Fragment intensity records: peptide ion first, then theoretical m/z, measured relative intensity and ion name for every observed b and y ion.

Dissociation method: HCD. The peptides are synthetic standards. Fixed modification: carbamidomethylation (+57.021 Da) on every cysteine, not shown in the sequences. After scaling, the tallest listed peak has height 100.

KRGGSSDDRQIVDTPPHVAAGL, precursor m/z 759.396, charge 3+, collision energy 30
132.102 10 y(1)
189.123 5 y(2)
260.160 5 y(3)
480.236 5 b(9)++
650.342 10 b(12)++
664.378 5 y(7)
688.337 24 b(7)
707.855 100 b(13)++
758.379 100 b(14)++
761.430 10 y(8)
794.926 10 y(15)++
803.364 14 b(8)
806.906 14 b(15)++
855.432 14 b(16)++
862.478 10 y(9)
923.961 33 b(17)++
973.496 5 b(18)++

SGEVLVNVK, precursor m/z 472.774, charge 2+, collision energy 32
145.061 56 b(2)
147.113 12 y(1)
246.181 14 y(2)
274.103 82 b(3)
286.692 7 y(5)++
336.226 2 y(6)++
360.224 45 y(3)
373.172 13 b(4)
459.293 59 y(4)
486.256 3 b(5)
572.377 100 y(5)
671.445 67 y(6)
800.488 14 y(7)
857.509 10 y(8)

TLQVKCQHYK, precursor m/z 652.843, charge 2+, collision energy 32
147.113 16 y(1)
215.139 53 b(2)
310.176 44 y(2)
343.198 70 b(3)
442.266 19 b(4)
447.235 14 y(3)
498.258 30 b(8)++
545.777 44 y(8)++
575.294 12 y(4)
602.319 21 y(9)++
735.324 56 y(5)
858.450 14 b(7)
863.419 100 y(6)
962.488 74 y(7)
995.509 35 b(8)
1090.546 49 y(8)

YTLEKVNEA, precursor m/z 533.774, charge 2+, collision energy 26
219.098 3 y(2)
265.118 54 b(2)
333.140 3 y(3)
378.202 1 b(3)
401.719 7 y(7)++
432.209 2 y(4)
489.251 7 b(8)++
507.245 5 b(4)
560.304 14 y(5)
635.340 1 b(5)
689.346 33 y(6)
734.408 6 b(6)
802.430 100 y(7)
848.451 7 b(7)
903.478 32 y(8)
977.494 4 b(8)

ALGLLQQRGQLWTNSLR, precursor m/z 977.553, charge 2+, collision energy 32
175.119 100 y(1)
185.128 20 b(2)
242.150 60 b(3)
355.234 40 b(4)
776.405 20 y(6)
1074.569 40 y(9)

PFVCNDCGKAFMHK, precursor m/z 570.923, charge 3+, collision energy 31
147.113 38 y(1)
245.128 100 b(2)
284.172 34 y(2)
344.197 22 b(3)
381.210 2 y(6)++
409.721 3 y(7)++
415.212 15 y(3)
489.736 24 y(8)++
504.228 10 b(4)
547.250 6 y(9)++
562.281 51 y(4)
575.244 5 b(10)++
604.271 19 y(10)++
618.270 3 b(5)
633.318 30 y(5)
648.779 7 b(11)++
684.286 85 y(11)++
733.297 15 b(6)
733.820 95 y(12)++
761.413 5 y(6)
782.828 9 b(13)++
807.355 63 y(13)++
818.434 15 y(7)
950.349 3 b(8)
978.465 12 y(8)
1093.492 9 y(9)
1207.535 11 y(10)
1296.550 2 b(11)
1367.565 5 y(11)

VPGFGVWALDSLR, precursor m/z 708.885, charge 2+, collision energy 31
175.119 5 y(1)
197.128 7 b(2)
254.150 6 b(3)
375.235 12 y(3)
401.218 4 b(4)
458.240 19 b(5)
490.262 5 y(4)
557.308 6 b(6)
603.346 9 y(5)
659.351 100 y(12)++
674.383 19 y(6)
743.388 2 b(7)
814.425 1 b(8)
860.462 45 y(7)
959.531 8 y(8)
1016.552 25 y(9)
1042.536 2 b(10)
1163.621 7 y(10)
1220.642 22 y(11)
1317.695 4 y(12)